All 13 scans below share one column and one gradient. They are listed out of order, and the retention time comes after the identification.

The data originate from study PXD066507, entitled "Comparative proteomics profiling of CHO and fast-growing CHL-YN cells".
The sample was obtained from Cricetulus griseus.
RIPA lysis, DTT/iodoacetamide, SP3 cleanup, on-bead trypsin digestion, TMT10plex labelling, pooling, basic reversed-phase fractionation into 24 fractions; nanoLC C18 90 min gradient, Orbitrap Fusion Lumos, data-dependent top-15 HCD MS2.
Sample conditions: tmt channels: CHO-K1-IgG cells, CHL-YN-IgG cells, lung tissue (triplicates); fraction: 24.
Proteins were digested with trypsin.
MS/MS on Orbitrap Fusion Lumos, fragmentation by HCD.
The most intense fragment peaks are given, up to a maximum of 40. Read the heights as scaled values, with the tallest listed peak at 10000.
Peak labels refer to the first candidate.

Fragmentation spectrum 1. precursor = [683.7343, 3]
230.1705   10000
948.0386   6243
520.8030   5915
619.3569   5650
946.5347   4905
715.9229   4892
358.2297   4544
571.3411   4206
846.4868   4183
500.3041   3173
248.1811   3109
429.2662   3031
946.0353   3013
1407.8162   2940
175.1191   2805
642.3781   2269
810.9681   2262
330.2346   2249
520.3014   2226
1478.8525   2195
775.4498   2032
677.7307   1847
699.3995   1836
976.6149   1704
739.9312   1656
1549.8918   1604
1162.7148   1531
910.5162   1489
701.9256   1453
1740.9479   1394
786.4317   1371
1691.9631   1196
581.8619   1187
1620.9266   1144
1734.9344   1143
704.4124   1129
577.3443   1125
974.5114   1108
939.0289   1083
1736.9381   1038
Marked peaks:
ion	m/z
y1	175.1191
whole tag	230.1705
a1	330.2346
b1	358.2297
b2	429.2662
b3	500.3041
b4	571.3411
y8^2+	581.8619
y5	619.3569
b5	642.3781
precursor-H2O^3+	677.7307
b6	699.3995
y11^2+	704.4124
b11^2+	715.9229
y12^2+	739.9312
y13^2+	775.4498
b7	786.4317
y14^2+	810.9681
y15^2+	846.4868
b9	974.5114
y6	976.6149
y8	1162.7148
y11	1407.8162
y12	1478.8525
y13	1549.8918
y14	1620.9266
y15	1691.9631
Peptide candidates:
1. (tmt)-QAAAAGSTSVK(tmt)PIFSR - 0.99
RT (min): 46.3

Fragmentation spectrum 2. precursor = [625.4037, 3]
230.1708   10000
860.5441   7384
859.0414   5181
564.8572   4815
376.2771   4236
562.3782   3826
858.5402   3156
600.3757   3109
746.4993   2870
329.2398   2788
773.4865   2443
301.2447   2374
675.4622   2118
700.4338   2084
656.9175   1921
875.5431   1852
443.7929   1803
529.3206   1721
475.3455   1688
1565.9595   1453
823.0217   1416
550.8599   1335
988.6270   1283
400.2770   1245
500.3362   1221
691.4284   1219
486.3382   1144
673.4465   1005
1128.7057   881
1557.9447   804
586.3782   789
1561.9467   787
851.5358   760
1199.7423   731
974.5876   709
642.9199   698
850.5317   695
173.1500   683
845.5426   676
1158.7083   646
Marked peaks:
ion	m/z
whole tag	230.1708
a1	301.2447
b1	329.2398
y1	376.2771
b2	400.2770
b4^2+	443.7929
y2	475.3455
b5^2+	500.3362
b3	529.3206
y3	562.3782
b6^2+	564.8572
b7^2+	600.3757
b8^2+	656.9175
y8^2+	673.4465
y4	675.4622
b9-H2O^2+	691.4284
b9^2+	700.4338
y5	746.4993
y10^2+	773.4865
y6	875.5431
y7	988.6270
b6	1128.7057
b7	1199.7423
Peptide candidates:
1. (tmt)-VAEK(tmt)LEALSVK(tmt) - 0.99
RT (min): 61.3

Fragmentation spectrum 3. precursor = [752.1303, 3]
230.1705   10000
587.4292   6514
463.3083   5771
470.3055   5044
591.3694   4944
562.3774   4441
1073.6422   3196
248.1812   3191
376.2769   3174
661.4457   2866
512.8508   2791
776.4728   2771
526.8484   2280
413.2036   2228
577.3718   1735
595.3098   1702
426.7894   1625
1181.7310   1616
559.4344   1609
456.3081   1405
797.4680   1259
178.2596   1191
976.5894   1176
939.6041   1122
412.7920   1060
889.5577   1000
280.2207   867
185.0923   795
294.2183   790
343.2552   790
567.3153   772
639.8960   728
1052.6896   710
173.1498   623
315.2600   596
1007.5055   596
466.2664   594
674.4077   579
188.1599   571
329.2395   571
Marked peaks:
ion	m/z
internal PS	185.0923
whole tag	230.1705
b1^2+	294.2183
y1	376.2769
internal PSLD	413.2036
b4^2+	426.7894
y2	463.3083
internal PPASL	466.2664
b5^2+	470.3055
b6^2+	526.8484
a1	559.4344
y3	562.3774
b1	587.4292
b7^2+	591.3694
internal PPASLE	595.3098
b8^2+	639.8960
y4	661.4457
b9-H2O^2+	674.4077
y5	776.4728
b11^2+	797.4680
y6	889.5577
b5	939.6041
y7	976.5894
b6	1052.6896
y8	1073.6422
b7	1181.7310
Peptide candidates:
1. (tmt)-K(tmt)PPASLEPSLDVVSK(tmt) - 0.99
RT (min): 56.1

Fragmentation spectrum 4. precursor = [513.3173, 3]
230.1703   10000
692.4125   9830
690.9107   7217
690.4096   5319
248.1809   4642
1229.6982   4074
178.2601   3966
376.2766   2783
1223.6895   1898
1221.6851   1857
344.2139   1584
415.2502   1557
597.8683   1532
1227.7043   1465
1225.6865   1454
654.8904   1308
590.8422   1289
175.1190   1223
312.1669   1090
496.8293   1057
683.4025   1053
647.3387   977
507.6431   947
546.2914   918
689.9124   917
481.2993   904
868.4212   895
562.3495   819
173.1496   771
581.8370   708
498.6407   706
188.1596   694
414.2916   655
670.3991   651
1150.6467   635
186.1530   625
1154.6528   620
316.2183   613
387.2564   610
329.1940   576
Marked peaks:
ion	m/z
whole tag	230.1703
a1	316.2183
b1	344.2139
y1	376.2766
a2	387.2564
b2	415.2502
y5^2+	496.8293
precursor-NH3^3+	507.6431
b3	546.2914
y6^2+	562.3495
b7^2+	581.8370
y7^2+	597.8683
b4	647.3387
Peptide candidates:
1. (tmt)-NAMTTGK(tmt)K(tmt) - 0.99
RT (min): 30.0

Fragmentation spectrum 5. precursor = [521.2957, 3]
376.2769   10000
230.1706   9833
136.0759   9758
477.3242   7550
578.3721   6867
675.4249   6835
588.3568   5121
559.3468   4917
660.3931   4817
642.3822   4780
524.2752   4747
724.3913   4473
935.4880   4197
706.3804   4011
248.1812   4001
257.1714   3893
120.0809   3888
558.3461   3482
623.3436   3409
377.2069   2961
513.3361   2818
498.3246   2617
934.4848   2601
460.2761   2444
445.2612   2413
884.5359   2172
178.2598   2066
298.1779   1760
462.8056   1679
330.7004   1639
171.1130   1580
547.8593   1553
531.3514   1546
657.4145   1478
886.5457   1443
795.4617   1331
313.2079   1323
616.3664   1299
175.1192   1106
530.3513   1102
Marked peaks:
ion	m/z
imm. F	120.0809
imm. Y	136.0759
whole tag	230.1706
y1	376.2769
b1	377.2069
b2-CH4SO	460.2761
y2	477.3242
b2	524.2752
b3-CH4SO	559.3468
y3	578.3721
b3	623.3436
y4-H2O	657.4145
b4-CH4SO	660.3931
y4	675.4249
b4-H2O	706.3804
b4	724.3913
Peptide candidates:
1. (tmt)-M(ox)FVTYPTTK(tmt) - 0.99
RT (min): 51.9

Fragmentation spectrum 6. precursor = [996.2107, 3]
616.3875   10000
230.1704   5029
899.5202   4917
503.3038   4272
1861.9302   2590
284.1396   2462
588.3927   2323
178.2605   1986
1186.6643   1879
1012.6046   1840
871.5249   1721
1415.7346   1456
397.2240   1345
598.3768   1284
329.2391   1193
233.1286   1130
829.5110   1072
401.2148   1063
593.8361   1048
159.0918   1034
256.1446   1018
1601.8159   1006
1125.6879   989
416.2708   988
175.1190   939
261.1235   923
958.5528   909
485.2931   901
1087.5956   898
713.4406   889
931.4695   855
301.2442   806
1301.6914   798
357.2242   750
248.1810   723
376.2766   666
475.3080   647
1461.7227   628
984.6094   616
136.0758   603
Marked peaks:
ion	m/z
imm. Y	136.0758
imm. W	159.0918
y1	175.1190
whole tag	230.1704
internal PY-CO	233.1286
internal PW-CO	256.1446
internal PY	261.1235
internal PW	284.1396
a1	301.2442
b1	329.2391
internal LPW	397.2240
y3	401.2148
b2	416.2708
a3	475.3080
b3-H2O	485.2931
b3	503.3038
a4	588.3927
y8^2+	593.8361
b4-H2O	598.3768
b4	616.3875
b5	713.4406
y5	829.5110
a6	871.5249
b6	899.5202
y13^2+	931.4695
y6	958.5528
a7	984.6094
b7	1012.6046
y7	1087.5956
b8	1125.6879
y8	1186.6643
y9	1301.6914
y10	1415.7346
y11	1601.8159
y13	1861.9302
Peptide candidates:
1. (tmt)-VSSLPWLLPYWNDVEEAK(tmt)PER - 0.99
RT (min): 79.0

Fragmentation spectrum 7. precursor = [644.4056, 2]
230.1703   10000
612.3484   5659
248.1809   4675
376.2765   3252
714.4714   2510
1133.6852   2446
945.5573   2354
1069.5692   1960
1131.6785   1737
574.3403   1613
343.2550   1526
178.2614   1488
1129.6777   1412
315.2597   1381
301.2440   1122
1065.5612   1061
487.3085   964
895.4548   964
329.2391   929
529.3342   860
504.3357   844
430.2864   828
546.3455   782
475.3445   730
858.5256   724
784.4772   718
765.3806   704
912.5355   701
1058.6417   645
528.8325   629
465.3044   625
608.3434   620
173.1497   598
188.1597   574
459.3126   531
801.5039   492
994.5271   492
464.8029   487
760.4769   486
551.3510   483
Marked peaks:
ion	m/z
whole tag	230.1703
a1	315.2597
b1	343.2550
y1	376.2765
b2	430.2864
a3	459.3126
b3	487.3085
y2	504.3357
a4	546.3455
b4	574.3403
y4	714.4714
b6	784.4772
y5	801.5039
y6	858.5256
b7	912.5355
y7	945.5573
Peptide candidates:
1. (tmt)-ISGSPLQK(tmt) - 0.99
RT (min): 47.0

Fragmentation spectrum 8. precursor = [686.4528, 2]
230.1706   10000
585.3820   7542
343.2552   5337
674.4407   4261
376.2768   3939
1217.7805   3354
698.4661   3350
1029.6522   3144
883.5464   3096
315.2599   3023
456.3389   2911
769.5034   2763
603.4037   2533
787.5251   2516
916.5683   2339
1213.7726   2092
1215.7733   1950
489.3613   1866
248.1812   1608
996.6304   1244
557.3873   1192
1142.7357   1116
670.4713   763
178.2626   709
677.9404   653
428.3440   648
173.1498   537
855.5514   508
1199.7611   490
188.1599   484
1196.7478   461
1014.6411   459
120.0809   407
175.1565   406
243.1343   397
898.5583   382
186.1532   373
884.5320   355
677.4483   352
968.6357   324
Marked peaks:
ion	m/z
whole tag	230.1706
internal LE	243.1343
a1	315.2599
b1	343.2552
y1	376.2768
a2	428.3440
b2	456.3389
y2	489.3613
a3	557.3873
b3	585.3820
y3	603.4037
a4	670.4713
y4	674.4407
precursor-H2O^2+	677.4483
precursor-NH3^2+	677.9404
b4	698.4661
b5	769.5034
y5	787.5251
a6	855.5514
b6	883.5464
y6-H2O	898.5583
y6	916.5683
a7	968.6357
b7	996.6304
y7	1029.6522
Peptide candidates:
1. (tmt)-LLEIANLK(tmt) - 0.99
RT (min): 68.5

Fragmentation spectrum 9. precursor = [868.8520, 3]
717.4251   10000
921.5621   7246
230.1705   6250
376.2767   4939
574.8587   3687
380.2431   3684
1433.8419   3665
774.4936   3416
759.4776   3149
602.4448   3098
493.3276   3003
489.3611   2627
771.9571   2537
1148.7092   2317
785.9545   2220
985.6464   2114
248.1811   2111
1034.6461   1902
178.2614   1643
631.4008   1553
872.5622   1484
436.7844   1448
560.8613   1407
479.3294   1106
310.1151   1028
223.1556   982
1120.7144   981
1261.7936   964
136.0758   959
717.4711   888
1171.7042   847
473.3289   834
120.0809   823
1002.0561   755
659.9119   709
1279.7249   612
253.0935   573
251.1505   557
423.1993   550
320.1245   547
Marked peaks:
ion	m/z
imm. F	120.0809
imm. Y	136.0758
internal HI-CO	223.1556
whole tag	230.1705
internal HI	251.1505
internal DH	253.0935
internal GDH	310.1151
internal FGD	320.1245
y1	376.2767
b3^2+	380.2431
internal IGDH	423.1993
b4^2+	436.7844
y2	489.3611
b5^2+	493.3276
b6^2+	574.8587
y3	602.4448
b7^2+	631.4008
b8^2+	659.9119
b9^2+	717.4251
y4	717.4711
b3	759.4776
y5	774.4936
b10^2+	785.9545
b4	872.5622
y6	921.5621
b5	985.6464
b14^2+	1002.0561
y7	1034.6461
a6	1120.7144
b6	1148.7092
y8	1171.7042
b7	1261.7936
b9	1433.8419
Peptide candidates:
1. (tmt)-GK(tmt)DILYIGDHIFGDILK(tmt) - 0.99
RT (min): 76.6

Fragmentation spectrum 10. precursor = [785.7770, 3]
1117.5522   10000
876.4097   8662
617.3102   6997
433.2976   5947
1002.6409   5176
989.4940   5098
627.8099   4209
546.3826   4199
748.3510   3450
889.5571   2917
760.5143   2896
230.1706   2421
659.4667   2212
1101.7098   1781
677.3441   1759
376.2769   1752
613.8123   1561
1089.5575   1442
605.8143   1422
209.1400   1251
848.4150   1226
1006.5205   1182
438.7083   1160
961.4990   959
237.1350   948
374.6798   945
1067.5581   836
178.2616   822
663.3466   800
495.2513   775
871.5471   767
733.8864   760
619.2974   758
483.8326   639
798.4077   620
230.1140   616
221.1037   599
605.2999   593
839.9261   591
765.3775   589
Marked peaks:
ion	m/z
internal HV-CO	209.1400
whole tag	230.1706
internal HV	237.1350
y1	376.2769
y2	433.2976
y3	546.3826
b4	617.3102
b9-NH3^2+	619.2974
b9^2+	627.8099
y4	659.4667
b10^2+	677.3441
b11^2+	733.8864
b5	748.3510
y5	760.5143
b12^2+	798.4077
b13-H2O^2+	839.9261
a6	848.4150
y6-H2O	871.5471
b6	876.4097
y6	889.5571
a7	961.4990
b7	989.4940
y7	1002.6409
a8	1089.5575
y8	1101.7098
b8	1117.5522
Peptide candidates:
1. (tmt)-GTNDMQLQHVIETLIGK(tmt) - 0.99
RT (min): 78.6

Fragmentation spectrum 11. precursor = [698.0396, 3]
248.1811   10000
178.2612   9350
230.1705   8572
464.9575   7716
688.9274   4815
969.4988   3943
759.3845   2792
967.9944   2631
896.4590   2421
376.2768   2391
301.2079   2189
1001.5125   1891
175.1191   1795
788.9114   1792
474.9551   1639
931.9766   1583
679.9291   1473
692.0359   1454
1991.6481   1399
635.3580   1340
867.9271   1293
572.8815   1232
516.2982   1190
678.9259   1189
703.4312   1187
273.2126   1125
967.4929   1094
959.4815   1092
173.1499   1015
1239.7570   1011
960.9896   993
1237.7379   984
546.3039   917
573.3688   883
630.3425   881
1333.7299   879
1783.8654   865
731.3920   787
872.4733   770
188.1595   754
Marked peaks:
ion	m/z
whole tag	230.1705
a1	273.2126
b1	301.2079
y1	376.2768
b3	516.2982
y7^2+	546.3039
b5	630.3425
precursor-H2O^3+	692.0359
y4-NH3	703.4312
a6	731.3920
b6	759.3845
y12^2+	788.9114
b7	872.4733
y14^2+	896.4590
b8	1001.5125
y9	1333.7299
Peptide candidates:
1. (tmt)-ASQGGELEQNETSRK(tmt) - 0.99
RT (min): 29.2

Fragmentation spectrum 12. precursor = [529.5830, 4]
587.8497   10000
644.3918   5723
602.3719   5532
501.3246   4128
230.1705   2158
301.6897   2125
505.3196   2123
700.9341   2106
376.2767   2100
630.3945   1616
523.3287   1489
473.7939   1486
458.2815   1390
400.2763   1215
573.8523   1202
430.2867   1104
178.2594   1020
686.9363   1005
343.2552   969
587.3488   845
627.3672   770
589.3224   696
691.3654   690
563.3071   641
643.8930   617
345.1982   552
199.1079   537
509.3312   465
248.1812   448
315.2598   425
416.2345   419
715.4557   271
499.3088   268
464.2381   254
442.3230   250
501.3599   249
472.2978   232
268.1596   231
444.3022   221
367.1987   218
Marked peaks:
ion	m/z
whole tag	230.1705
y3^2+	301.6897
a1	315.2598
b1	343.2552
y1	376.2767
b4^2+	473.7939
y2	505.3196
b5^2+	523.3287
b6^2+	587.8497
b3	589.3224
y3	602.3719
b7^2+	644.3918
b8^2+	700.9341
y4	715.4557
Peptide candidates:
1. (tmt)-LMDK(tmt)VELLLPEK(tmt) - 0.99
RT (min): 72.8

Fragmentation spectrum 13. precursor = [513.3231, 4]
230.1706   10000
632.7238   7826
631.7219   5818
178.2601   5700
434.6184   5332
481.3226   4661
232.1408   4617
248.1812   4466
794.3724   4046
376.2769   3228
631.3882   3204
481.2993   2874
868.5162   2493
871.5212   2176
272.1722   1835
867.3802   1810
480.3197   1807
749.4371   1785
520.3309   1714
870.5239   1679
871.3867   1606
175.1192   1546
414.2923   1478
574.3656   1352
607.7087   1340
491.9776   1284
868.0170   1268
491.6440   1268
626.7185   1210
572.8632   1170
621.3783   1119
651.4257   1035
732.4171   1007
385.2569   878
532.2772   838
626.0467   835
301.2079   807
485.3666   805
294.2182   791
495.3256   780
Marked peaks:
ion	m/z
whole tag	230.1706
b1^2+	294.2182
y1	376.2769
b5^3+	434.6184
y3	520.3309
y4	621.3783
b5^2+	651.4257
y5	749.4371
Peptide candidates:
1. (tmt)-K(tmt)LEK(tmt)DQTGSK(tmt) - 0.99
RT (min): 31.4